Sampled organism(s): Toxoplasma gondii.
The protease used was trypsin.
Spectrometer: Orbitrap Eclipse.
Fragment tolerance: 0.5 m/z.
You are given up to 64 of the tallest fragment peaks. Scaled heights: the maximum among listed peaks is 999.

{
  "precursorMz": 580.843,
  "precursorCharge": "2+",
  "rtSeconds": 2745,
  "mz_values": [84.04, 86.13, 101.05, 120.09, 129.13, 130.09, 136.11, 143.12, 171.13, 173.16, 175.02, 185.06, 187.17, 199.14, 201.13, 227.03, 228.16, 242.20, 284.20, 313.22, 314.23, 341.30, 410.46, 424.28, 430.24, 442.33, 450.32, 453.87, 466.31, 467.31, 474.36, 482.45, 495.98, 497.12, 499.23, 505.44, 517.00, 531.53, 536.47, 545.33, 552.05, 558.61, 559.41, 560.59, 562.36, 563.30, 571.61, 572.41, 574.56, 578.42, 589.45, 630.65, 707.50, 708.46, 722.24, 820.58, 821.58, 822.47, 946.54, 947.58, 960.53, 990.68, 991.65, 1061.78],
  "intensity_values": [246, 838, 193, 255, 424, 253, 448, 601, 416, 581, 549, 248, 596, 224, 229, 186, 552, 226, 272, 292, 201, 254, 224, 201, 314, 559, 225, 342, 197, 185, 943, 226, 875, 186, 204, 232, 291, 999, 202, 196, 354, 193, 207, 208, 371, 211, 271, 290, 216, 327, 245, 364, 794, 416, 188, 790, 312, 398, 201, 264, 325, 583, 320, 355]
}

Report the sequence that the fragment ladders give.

Given a precursor m/z of 580.843 and a charge of 2+, the neutral mass equals 1159.671 Da.

From the C-terminus, the y series, with water plus one proton (19.018) as its origin:
y1 175.02: +156.00 = R
y3 450.32: +275.30 = maybe C(+57.02) + D, or F + K/Q, or K/Q + M(+15.99); order not shown
y4 578.42: +128.10 = K/Q
y5 707.50: +129.08 = E
y6 820.58: +113.08 = L/I
y8 990.68: +170.10 = maybe A + V, or G + L/I; order not shown
y9 1061.78: +71.10 = A
Gap from the last y ion to MH+: 98.90 = V

From a start of one proton (1.007), the b ions read from the N-terminal end:
b2 171.13: +170.12 = maybe A + V, or G + L/I; order not shown
b3 228.16: +57.03 = G
b4 341.30: +113.14 = L/I

Result: VAGLLE(K/Q)(275.30 Da)R, incomplete where a mass is shown. L is written for L/I.

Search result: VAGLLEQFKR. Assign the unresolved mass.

Gap 275.30 -> FK (275.163)
The whole peptide comes to 1159.671 Da, against 1159.671 measured.

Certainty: 99%
Explained peaks: 531.53 is y9(2+); 495.98 is y8(2+); 86.13 is immonium L/I; 707.50 is y5; 820.58 is y6; 143.12 is a2; 990.68 is y8; 228.16 is b3; 175.02 is y1; 171.13 is b2; 708.46 is y5 M+1; 1061.78 is y9; 578.42 is y4; 991.65 is y8 M+1; 821.58 is y6 M+1; 313.22 is a4; 120.09 is immonium F; 341.30 is b4; 450.32 is y3